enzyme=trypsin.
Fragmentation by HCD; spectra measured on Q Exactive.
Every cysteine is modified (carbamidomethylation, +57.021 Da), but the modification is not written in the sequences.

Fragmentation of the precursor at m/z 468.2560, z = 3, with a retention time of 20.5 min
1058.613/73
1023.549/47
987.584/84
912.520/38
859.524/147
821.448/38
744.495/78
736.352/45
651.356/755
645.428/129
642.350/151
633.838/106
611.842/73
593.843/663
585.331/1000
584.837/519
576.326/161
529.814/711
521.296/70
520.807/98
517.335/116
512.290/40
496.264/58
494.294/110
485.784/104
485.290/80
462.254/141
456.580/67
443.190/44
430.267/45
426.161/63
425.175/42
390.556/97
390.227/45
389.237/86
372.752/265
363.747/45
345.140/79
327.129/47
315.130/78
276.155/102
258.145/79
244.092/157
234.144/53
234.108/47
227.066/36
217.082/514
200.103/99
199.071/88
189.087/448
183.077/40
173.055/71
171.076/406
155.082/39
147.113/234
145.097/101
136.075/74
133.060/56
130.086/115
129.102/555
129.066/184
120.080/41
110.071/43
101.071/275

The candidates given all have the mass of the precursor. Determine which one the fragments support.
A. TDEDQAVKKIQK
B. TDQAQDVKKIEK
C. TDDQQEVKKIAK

(B)
The number of matched b and y ions is 4 for A, 17 for B and 4 for C.

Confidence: 0.99
Annotation: 585.331 y10-NH3²⁺; 651.356 y11²⁺; 529.814 y9²⁺; 593.843 y10²⁺; 129.102 y1-H2O; 584.837 y10-H2O²⁺; 217.082 b2; 189.087 a2; 101.071 Imm-Q; 372.752 y6²⁺; 147.113 y1; 244.092 internal DQ; 642.350 y11-H2O²⁺; 859.524 y7; 462.254 precursor-H2O³⁺; 645.428 y5; 517.335 y4; 130.086 y1-NH3; 494.294 y8²⁺; 485.784 y8-NH3²⁺; 276.155 y2; 200.103 internal QA; 520.807 y9-H2O²⁺; 199.071 b2-H2O; 389.237 y3; 987.584 y8; 485.290 y8-H2O²⁺; 345.140 b3; 258.145 y2-H2O; 315.130 internal DQA; 744.495 y6; 1058.613 y9; 521.296 y9-NH3²⁺; 327.129 b3-H2O; 363.747 y6-H2O²⁺; 430.267 y7²⁺; 443.190 internal DQAQ